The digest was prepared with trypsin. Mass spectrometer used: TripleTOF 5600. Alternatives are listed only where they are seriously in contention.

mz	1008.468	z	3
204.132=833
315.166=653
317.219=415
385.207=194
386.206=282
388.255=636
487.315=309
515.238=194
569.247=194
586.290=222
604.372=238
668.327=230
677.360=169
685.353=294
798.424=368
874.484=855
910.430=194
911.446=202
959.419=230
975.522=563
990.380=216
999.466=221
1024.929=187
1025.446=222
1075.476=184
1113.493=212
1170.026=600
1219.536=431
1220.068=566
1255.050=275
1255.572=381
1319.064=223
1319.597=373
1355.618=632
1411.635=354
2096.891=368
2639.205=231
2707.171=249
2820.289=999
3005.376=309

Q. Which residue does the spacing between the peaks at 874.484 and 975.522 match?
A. For a gap of 101.038, the match is threonine (T), with residue mass 101.048.

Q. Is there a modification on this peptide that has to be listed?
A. Yes. Mods: carbamidomethylation on C16 and carbamidomethylation on C23.

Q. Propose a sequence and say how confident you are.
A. NSLAEAVIEGTGDHAC(cam)EYMTGGC(cam)IVAIGK
Match confidence: near certain

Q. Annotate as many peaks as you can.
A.
* 204.132 = y2
* 317.219 = y3
* 388.255 = y4
* 487.315 = y5
* 874.484 = y9
* 975.522 = y10
* 2096.891 = y20
* 1113.493 = y21^2+
* 1170.026 = y22^2+
* 1319.597 = y25^2+
* 1411.635 = y27^2+
* 315.166 = b3
* 386.206 = b4
* 515.238 = b5
* 586.290 = b6
* 685.353 = b7
* 798.424 = b8
* 959.419 = b18^2+
* 1024.929 = b19^2+
* 1075.476 = b20^2+
* 2707.171 = b26
* 2820.289 = b27
* 569.247 = b6-NH3
* 668.327 = b7-NH3
* 385.207 = internal LAEA

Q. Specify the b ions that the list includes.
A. b3, b4, b5, b6, b7, b8, b18, b19, b20, b26 and b27.

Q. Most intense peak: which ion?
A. m/z 2820.289 is labelled b27, which refers to the first 27 residues (NSLAEAVIEGTGDHACEYMTGGCIVAI), charge 1+.